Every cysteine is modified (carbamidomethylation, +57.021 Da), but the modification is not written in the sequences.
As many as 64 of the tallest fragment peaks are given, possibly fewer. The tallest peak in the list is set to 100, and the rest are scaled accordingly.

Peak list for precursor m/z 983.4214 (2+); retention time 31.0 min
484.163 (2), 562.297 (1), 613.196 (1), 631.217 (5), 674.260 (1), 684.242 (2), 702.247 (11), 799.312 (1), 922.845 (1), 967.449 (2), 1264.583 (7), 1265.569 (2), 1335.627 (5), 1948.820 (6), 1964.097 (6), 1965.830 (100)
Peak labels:
  484.16 b5-H2O
  562.30 y5
  613.20 b6-H2O
  631.22 b6
  674.26 a7
  684.24 b7-H2O
  702.25 b7
  799.31 b8
  967.45 y8
  1264.58 y11
  1335.63 y12
  1965.83 p
Candidate: EGDEAEAPAEEFEGNMLK, good, 90%
Modified residues: none | Chemical formula: C82H124N20O34S | Monoisotopic mass: 1964.8310 Da | Precursor mass error: -1.4 ppm | From protein: Translation initiation factor IF2/IF5 domain-containing protein (PDIGIT_LOCUS6869, A0A9W4UD54) | Residues: 111-128 | Measured neutral mass: 1964.828 Da | Residues the ladder does not order: E1-E6, A9-E10, E11-E13, G14-K18

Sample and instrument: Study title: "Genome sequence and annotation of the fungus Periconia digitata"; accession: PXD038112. Biological source: Periconia digitata. Proteomic data were generated to support genome annotation of the fungus Periconia digitata, grown in several liquid media. Mycelium proteins were extracted sequentially with different buffers and analysed by LC-MS/MS. Conditions of this sample: strain: Y3 (CNCM I-4278); material: mycelium. Protease for the digest: trypsin. The measurements were made on timsTOF Pro.